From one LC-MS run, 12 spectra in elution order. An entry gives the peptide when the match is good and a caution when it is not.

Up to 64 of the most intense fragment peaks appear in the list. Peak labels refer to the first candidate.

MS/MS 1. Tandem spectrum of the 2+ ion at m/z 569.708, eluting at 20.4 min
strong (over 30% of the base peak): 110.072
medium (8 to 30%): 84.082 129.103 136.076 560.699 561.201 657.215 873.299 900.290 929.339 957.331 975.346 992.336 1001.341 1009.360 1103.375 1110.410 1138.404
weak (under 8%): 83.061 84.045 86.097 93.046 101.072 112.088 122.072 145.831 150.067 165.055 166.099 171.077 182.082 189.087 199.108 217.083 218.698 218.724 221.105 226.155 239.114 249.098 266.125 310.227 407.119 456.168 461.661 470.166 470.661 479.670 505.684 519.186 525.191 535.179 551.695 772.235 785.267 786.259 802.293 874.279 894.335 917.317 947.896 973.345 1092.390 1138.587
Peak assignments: no assignments
Candidate sequences: no reliable match

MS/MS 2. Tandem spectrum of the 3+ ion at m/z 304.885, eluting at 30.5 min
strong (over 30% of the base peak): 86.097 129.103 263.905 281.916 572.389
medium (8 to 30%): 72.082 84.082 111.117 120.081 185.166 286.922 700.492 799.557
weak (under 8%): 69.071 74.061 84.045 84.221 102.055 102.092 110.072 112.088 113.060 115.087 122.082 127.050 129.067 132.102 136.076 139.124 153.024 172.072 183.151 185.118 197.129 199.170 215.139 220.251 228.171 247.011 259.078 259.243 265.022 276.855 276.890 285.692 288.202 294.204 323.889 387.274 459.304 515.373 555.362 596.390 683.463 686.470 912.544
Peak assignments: 132.102 (y1 +L) | 288.202 (y2 +R) | 387.274 (y3 +V) | 515.373 (y4 +K) | 572.389 (y5 +G) | 700.492 (y6 +K) | 799.557 (y7 +V) | 555.362 (y5-NH3) | 683.463 (y6-NH3) | 185.166 (a2) | 228.171 (internal VK) | 72.082 (imm(V)) | 84.082 (imm(K-NH3)) | 86.097 (imm(L/I)) | 112.088 (imm(R-NH3))
Candidate sequences: {"LVKGKVRL": "99%"}
Calculated mass: 911.6280 Da; Explained intensity: 49%; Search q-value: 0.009; Species: Homo sapiens; Order not fixed by the main ion series: none

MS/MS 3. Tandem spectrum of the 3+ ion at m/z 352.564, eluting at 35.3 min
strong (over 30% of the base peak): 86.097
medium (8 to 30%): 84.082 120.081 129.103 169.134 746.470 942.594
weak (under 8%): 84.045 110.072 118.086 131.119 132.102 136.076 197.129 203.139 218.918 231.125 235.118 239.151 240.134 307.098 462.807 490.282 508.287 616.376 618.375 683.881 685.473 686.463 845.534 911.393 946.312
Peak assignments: 132.102 (y1 +L) | 203.139 (y2 +A) | 490.282 (y4 +RM) | 618.375 (y5 +K) | 746.470 (y6 +K) | 845.534 (y7 +V) | 942.594 (y8 +P) | 169.134 (internal PV-CO) | 197.129 (internal PV) | 84.082 (imm(K-NH3)) | 86.097 (imm(L/I))
Candidate sequences: {"IPVKKRMAL": "99%"}
Calculated mass: 1054.6685 Da; Explained intensity: 72%; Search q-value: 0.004; Species: Homo sapiens; Order not fixed by the main ion series: R6-M7

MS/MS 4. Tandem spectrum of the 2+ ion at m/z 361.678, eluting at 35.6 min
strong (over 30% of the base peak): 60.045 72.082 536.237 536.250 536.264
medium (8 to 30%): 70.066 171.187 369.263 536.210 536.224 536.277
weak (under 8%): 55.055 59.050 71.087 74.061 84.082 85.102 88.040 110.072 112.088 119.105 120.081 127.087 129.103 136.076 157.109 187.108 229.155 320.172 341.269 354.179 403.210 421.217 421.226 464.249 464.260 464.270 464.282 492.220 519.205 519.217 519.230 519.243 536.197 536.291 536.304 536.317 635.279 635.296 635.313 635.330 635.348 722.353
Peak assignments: no assignments
Candidate sequences: none found

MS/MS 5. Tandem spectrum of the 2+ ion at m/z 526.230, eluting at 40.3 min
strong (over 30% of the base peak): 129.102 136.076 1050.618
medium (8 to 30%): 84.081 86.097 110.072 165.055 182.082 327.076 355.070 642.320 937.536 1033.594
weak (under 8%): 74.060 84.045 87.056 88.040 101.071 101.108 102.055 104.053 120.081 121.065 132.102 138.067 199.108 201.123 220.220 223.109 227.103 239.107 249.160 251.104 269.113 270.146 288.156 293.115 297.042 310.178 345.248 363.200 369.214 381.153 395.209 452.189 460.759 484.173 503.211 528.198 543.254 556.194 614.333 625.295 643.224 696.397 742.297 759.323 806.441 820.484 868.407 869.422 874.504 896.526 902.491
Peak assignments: 182.082 (y1 +Y) | 269.113 (y2 +S) | 503.211 (y4 +AY) | 381.153 (b3 +NEH) | 452.189 (b4 +A) | 251.104 (y2-H2O) | 87.056 (a1) | 84.045 (imm(E-H2O)) | 102.055 (imm(E)) | 110.072 (imm(H)) | 136.076 (imm(Y))
Candidate sequences: {"NEHAPAYSY": "85%", "other": "15%"}
Calculated mass: 1050.4407 Da; Explained intensity: 21%; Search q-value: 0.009; Species: Homo sapiens; Order not fixed by the main ion series: N1-H3, A6-Y7

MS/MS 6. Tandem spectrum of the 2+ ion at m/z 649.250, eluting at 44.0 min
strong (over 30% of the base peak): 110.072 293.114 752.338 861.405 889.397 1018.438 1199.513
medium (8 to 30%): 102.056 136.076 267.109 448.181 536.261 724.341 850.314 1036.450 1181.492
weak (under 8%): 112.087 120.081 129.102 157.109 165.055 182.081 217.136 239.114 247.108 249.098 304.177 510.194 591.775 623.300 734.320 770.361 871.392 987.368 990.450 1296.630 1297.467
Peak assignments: no assignments
Candidate sequences: no confident match

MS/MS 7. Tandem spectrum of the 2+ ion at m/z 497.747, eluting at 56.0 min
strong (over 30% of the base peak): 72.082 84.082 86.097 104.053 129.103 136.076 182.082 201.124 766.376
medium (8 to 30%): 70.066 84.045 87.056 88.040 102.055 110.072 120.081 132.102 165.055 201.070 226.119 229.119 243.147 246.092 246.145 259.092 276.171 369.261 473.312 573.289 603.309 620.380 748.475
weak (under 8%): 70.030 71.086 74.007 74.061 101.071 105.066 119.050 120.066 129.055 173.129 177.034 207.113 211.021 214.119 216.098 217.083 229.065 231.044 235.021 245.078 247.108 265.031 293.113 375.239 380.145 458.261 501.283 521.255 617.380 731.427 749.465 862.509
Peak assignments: no assignments
Candidate sequences: unassigned

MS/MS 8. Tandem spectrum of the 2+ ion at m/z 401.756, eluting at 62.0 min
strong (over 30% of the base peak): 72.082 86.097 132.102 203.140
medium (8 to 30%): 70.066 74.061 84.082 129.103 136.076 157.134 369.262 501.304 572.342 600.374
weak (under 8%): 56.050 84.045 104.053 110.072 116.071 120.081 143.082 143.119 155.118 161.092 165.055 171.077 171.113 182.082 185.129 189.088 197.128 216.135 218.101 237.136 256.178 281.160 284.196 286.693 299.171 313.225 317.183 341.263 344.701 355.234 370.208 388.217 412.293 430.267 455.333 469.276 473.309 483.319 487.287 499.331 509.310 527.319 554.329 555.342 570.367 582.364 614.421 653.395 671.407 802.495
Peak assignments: 132.102 (y1 +L) | 203.140 (y2 +A) | 614.421 (y6) | 189.088 (b2 +TS) | 317.183 (b3 +K) | 430.267 (b4 +L) | 501.304 (b5 +A) | 600.374 (b6 +V) | 671.407 (b7 +A) | 185.129 (y2-H2O) | 284.196 (y3-H2O) | 355.234 (y4-H2O) | 171.077 (b2-H2O) | 299.171 (b3-H2O) | 582.364 (b6-H2O) | 653.395 (b7-H2O) | 74.061 (a1) | 161.092 (a2) | 473.309 (a5) | 143.119 (internal AV-CO) | 171.113 (internal AV) | 216.135 (internal SK) | 313.225 (internal KLA) | 412.293 (internal KLAV) | 72.082 (imm(V)) | 84.082 (imm(K-NH3)) | 86.097 (imm(L/I))
Candidate sequences: {"TSKLAVAL": "90%"}
Calculated mass: 801.4960 Da; Explained intensity: 72%; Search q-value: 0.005; Species: Homo sapiens; Order not fixed by the main ion series: T1-S2

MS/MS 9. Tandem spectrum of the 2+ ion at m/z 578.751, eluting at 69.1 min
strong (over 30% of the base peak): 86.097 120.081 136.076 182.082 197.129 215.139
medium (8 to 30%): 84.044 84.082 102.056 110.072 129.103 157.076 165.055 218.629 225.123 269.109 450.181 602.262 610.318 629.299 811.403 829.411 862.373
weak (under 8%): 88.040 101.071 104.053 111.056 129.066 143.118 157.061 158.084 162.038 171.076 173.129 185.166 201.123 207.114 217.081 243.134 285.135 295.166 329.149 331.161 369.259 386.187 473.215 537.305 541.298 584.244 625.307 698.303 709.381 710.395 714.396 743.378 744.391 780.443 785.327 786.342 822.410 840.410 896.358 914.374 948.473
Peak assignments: no assignments
Candidate sequences: none found

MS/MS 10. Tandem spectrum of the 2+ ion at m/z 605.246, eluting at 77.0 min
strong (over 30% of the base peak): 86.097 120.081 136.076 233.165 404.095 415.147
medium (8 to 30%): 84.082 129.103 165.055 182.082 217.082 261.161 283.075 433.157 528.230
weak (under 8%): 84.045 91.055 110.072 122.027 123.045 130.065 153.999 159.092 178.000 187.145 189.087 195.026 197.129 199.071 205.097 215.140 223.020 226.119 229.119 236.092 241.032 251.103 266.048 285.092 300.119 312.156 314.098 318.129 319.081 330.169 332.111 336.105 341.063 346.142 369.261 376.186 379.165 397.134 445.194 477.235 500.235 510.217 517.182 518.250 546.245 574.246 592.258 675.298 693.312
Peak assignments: no assignments
Candidate sequences: no peptide assigned

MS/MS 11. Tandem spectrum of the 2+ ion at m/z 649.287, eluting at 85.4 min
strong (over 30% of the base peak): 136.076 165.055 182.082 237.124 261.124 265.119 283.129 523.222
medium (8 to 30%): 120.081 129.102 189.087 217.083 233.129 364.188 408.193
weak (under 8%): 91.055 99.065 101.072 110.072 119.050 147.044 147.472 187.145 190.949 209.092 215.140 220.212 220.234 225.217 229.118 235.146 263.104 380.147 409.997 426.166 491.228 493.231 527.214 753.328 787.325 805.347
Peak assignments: 182.082 (y1 +Y) | 283.129 (y2 +T) | 805.347 (y6) | 265.119 (b2 +TY) | 364.188 (b3 +V) | 493.231 (b4 +E) | 380.147 (y3-H2O) | 527.214 (y4-H2O) | 787.325 (y6-H2O) | 237.124 (a2) | 189.087 (internal DT-CO) | 217.083 (internal DT) | 229.118 (internal VE) | 233.129 (internal PY-CO) | 261.124 (internal PY) | 263.104 (internal FD) | 408.193 (internal PYF) | 426.166 (internal YFD) | 523.222 (internal PYFD) | 120.081 (imm(F)) | 136.076 (imm(Y))
Candidate sequences: {"TYVEPYFDTY": "90%"}
Calculated mass: 1296.5550 Da; Explained intensity: 83%; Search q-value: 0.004; Order not fixed by the main ion series: T1-Y2, P5-D8

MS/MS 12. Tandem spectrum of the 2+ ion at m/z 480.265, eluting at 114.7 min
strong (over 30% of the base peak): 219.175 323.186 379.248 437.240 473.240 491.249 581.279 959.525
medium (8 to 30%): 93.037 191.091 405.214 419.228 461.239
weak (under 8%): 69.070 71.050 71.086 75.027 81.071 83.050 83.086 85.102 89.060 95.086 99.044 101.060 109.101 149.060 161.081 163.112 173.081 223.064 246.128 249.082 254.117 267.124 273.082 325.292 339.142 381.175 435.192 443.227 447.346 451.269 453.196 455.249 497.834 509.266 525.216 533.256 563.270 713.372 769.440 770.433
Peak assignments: no assignments
Candidate sequences: not identified

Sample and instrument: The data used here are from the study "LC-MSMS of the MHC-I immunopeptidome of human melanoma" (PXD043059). The origin of the sample is Homo sapiens. Sample details: extract: MHC class I immunoprecipitated peptides. Undigested sample; no protease applied. Note that the instrument was orbitrap.